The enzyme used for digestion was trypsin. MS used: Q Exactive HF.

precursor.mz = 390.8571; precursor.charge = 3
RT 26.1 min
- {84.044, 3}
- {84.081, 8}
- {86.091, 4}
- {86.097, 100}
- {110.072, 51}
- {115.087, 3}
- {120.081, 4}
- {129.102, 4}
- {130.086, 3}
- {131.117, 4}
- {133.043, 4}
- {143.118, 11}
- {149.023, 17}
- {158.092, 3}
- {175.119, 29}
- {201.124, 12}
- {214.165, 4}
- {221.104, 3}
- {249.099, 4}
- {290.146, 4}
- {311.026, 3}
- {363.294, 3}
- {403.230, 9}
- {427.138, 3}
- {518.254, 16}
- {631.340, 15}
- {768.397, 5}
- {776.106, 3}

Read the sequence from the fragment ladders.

Converting the precursor at m/z 390.8571 (3+) to neutral mass gives 1169.549 Da.

From a start of water plus a proton (19.018), the y ions read from the C-terminal end:
y1 175.119: +156.101 = R
y2 290.146: +115.027 = D
y3 403.230: +113.084 = L/I
y4 518.254: +115.024 = D
y5 631.340: +113.086 = L/I
y6 768.397: +137.057 = H
Gap from the last y ion to MH+: 402.16 = an open gap

Reading, N- to C-terminus: [402.16 Da]HLDLDR (unresolved stretches are given as masses). Mass does not tell L from I, so L stands for either.

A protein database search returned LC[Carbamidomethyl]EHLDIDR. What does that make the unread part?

LC[Carbamidomethyl]E accounts for the 402.16 gap (calc. 402.157).
Calculated mass 1169.550 Da; observed 1169.549 Da.

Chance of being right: 99%
What each peak is:
175.119: y1 +R
290.146: y2 +D
403.230: y3 +I
518.254: y4 +D
631.340: y5 +L
768.397: y6 +H
158.092: y1-NH3
427.138: C[Carbamidomethyl]EH internal
84.044: imm. E-H2O
86.097: imm. L/I
110.072: imm. H
133.043: imm. C(cam)